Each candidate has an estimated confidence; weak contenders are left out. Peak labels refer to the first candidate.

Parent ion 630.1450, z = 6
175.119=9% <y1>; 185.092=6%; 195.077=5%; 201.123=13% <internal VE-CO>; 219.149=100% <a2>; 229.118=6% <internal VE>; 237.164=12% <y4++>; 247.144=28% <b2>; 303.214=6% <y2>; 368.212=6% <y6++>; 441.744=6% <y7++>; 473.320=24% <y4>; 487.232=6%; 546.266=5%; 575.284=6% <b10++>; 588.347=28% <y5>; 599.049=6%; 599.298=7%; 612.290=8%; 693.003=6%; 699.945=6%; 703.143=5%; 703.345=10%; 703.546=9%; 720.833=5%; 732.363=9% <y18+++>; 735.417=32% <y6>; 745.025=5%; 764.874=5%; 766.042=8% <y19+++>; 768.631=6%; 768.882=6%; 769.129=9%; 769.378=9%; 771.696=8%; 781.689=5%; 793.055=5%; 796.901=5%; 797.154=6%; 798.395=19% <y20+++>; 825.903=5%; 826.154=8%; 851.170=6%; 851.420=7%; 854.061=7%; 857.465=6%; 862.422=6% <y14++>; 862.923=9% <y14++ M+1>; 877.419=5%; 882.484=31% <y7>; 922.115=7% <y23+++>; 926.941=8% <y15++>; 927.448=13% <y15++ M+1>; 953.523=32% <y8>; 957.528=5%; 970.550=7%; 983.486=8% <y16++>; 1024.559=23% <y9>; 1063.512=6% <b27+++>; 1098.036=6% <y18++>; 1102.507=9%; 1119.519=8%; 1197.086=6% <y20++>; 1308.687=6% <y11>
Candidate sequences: {"FVETDLGLHHSFPTTQIEHYDHFAAFFDGLKR": "high, 99%"}
Precursor mass error: +1.2 ppm
Explained intensity: 68%
Bonds covered: 18 of 31
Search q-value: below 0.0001
Organism: Flavobacterium johnsoniae
Residues whose order the peaks leave open: F1-V2, E3-H9, S11-F12, T15-Q16, H19-D21, H22-F23, G29-L30

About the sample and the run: Species of origin: Flavobacterium johnsoniae UW101. Digestion was done with trypsin. Acquisition instrument: Orbitrap Fusion Lumos.